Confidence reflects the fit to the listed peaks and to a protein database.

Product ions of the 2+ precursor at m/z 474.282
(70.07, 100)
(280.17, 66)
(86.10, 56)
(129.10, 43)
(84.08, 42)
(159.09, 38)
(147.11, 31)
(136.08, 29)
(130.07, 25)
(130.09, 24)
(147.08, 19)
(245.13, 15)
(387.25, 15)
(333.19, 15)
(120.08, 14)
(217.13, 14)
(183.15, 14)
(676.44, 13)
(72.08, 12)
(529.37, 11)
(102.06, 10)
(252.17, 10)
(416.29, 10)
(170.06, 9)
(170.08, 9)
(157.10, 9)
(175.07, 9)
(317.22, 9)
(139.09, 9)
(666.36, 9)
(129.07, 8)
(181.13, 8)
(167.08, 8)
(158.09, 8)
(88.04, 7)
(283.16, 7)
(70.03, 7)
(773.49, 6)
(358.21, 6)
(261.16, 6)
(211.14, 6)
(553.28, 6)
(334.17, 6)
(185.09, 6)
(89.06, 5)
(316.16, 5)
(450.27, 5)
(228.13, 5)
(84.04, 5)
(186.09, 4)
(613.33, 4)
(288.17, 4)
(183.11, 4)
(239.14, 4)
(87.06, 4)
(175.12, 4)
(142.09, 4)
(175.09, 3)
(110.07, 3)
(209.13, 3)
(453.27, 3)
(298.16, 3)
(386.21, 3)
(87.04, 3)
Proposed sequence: SSPFIVGLK (confident, 99%)
Modifications: none
Chemical formula: C45H74N10O12
Theoretical neutral mass: 946.5488 Da
Bonds covered: 6 of 8
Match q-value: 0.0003
Source protein: Serine/threonine-protein kinase SCH9 (SCH9, P11792)
Location: 471-479
Species: Saccharomyces cerevisiae
Neutral mass: 946.549 Da
Identified fragments: {"147.11": "y1", "317.22": "y3", "416.29": "y4", "529.37": "y5", "676.44": "y6", "773.49": "y7", "387.25": "y7++", "175.07": "b2", "129.10": "y1-H2O", "130.09": "y1-NH3", "613.33": "b6-H2O", "147.08": "a2", "358.21": "int PFI", "70.07": "immonium P", "72.08": "immonium V", "84.08": "immonium K-NH3", "86.10": "immonium L/I", "120.08": "immonium F"}

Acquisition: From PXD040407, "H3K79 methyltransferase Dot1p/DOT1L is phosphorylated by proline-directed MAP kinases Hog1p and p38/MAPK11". Organism: Saccharomyces cerevisiae. Conditions of this sample: material: purified Dot1p protein (gel band). Enzymatic digestion was performed using trypsin. Recorded on Q Exactive HF.